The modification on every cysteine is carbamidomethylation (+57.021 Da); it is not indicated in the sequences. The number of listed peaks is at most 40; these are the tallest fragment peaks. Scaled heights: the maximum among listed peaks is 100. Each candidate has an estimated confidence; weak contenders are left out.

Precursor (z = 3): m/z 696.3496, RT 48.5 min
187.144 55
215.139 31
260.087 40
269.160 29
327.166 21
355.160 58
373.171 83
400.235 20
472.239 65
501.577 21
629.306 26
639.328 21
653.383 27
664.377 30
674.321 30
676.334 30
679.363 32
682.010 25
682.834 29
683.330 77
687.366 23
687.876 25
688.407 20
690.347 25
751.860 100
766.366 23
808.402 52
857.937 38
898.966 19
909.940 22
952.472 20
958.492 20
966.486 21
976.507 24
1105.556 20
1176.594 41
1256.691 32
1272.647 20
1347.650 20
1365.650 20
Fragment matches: {"187.14": "TL-CO internal", "215.14": "TL internal", "260.09": "b2", "269.16": "y2", "355.16": "b3-H2O", "373.17": "b3", "472.24": "b4", "629.31": "y5", "674.32": "y12-H2O^2+", "683.33": "y12^2+", "690.35": "precursor-H2O^3+", "751.86": "y13^2+", "766.37": "y6", "808.40": "y14^2+", "857.94": "y15^2+", "909.94": "b16^2+", "966.49": "b17^2+", "1347.65": "y12-H2O", "1365.65": "y12"}
Candidate sequences:
#1 [+43.0058]-ESIVLHGATLQEHTCVLH (confidence 99%)
Modified residues: carbamylation on the N-terminus
Formula: C89H143N27O29S
Error: +0.2 ppm
Matched intensity: 61%
Bond coverage: 9 of 17
Species: Homo sapiens
Residues whose order the peaks leave open: E1-S2, G7-E12, T14-V16

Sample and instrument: Organism of origin: Homo sapiens. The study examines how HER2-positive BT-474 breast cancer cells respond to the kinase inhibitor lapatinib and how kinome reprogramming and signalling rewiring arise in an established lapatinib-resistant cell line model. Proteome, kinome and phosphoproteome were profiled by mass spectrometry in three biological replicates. Sample details: strain: BT-474; material: cultured breast cancer cells; extract: full proteome, hydrophilic strong anion exchange fractionation; fraction: 14. Fragmentation by HCD.